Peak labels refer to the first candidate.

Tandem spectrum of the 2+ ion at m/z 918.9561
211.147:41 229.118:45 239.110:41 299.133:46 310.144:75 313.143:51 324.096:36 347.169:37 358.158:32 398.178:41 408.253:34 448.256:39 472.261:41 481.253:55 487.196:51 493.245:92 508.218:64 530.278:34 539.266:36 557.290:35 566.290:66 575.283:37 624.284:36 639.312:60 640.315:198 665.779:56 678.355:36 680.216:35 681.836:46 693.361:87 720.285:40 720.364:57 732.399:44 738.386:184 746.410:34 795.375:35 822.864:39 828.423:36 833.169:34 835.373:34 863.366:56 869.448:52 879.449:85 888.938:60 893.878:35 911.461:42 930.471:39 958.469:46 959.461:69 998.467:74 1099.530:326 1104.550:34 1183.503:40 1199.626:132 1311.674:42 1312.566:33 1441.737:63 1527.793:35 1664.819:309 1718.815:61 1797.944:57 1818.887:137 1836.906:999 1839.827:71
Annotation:
y5+: 493.245
y7+: 693.361
y8+: 879.449
y10+: 1099.530
y12+: 1311.674
y15+: 1664.819
b6+: 639.312
b7+: 738.386
b9+: 958.469
y6-NH3+: 575.283
y16-NH3+: 1718.815
b5-H2O+: 508.218
b7-H2O+: 720.364
a9+: 930.471
p+: 1836.906
Match: TAHSELVGYWTVGFGGR 0.90
Chemical formula: C84H121N23O24 | Monoisotopic mass: 1835.8955 Da | Share of listed intensity explained: 50% | Protein: Nipsnap homolog 3A (Nipsnap3a, B1AWZ3) | Location: 64-80 | Species: Mus musculus | Measured neutral mass: 1835.898 Da

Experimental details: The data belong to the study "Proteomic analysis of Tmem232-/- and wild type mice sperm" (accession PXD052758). Species of origin: Mus musculus. The sample: material: sperm from caudal epididymis; time: 8 weeks old; multiplexed genotypes: Tmem232 knockout and wild type. Peptides were generated by digestion with trypsin. The peptides were measured on timsTOF Pro. Fragments with a clear isotope pattern were recalculated as singly charged ions.